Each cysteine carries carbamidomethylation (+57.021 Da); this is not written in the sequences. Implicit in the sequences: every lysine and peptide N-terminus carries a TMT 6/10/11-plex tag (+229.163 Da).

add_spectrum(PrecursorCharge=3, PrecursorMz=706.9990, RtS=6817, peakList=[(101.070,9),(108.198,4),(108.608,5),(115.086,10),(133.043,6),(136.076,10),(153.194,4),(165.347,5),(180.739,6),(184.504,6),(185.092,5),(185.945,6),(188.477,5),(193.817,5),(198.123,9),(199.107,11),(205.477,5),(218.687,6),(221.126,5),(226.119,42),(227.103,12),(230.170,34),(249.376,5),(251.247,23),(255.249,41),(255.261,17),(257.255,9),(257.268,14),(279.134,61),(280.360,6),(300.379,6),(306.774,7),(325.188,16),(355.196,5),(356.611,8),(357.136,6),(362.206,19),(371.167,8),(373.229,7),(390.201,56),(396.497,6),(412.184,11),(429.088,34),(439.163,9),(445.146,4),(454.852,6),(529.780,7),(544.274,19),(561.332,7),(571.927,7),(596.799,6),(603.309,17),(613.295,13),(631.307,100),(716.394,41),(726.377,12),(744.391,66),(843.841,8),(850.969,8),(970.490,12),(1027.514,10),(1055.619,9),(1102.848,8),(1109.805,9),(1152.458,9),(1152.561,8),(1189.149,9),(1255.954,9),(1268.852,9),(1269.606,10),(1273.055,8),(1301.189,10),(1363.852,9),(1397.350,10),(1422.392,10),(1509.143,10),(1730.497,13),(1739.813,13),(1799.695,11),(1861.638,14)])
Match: CPGSLPEGQNSPQVCPY (very strong, 99%)
Elemental formula: C87[13C]4H140N23[15N]O30S2
Protein match: Homogentisate 1,2-dioxygenase (A0A3Q2CKA6)
Organism: Cyprinodon variegatus
Observed mass: 2117.975 Da
Peptide ends: one end was not made by the enzyme
Order not shown by the fragments: P2-G3, P6-E7, Q9-N10, S11-V14, P16-Y17
Fragment ions:
m/z 279.13: y(2) +PY
m/z 439.16: y(3) +C
m/z 390.20: b(1) +C
m/z 544.27: b(3) +PG
m/z 631.31: b(4) +S
m/z 744.39: b(5) +L
m/z 970.49: b(7) +PE
m/z 1027.51: b(8) +G
m/z 1269.61: b(10) +QN
m/z 613.30: b(4)-18
m/z 726.38: b(5)-18
m/z 362.21: a(1)
m/z 603.31: a(4)
m/z 716.39: a(5)
m/z 325.19: int PQV
m/z 355.20: int PGSL
m/z 412.18: int PEGQ
m/z 101.07: Q immonium
m/z 133.04: C(cam) immonium
m/z 136.08: Y immonium
m/z 230.17: cleaved tag

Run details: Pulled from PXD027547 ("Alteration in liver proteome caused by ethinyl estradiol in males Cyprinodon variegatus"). The sample is from Cyprinodon variegatus. Sample details: run type: fraction series; material: liver; sex: male; TMT mix: 5 ethinyl estradiol 100 ng/L pools and 5 solvent control (DMSO) pools; time: 7 days exposure. The protease used was trypsin. For these measurements the instrument was LTQ Orbitrap Elite.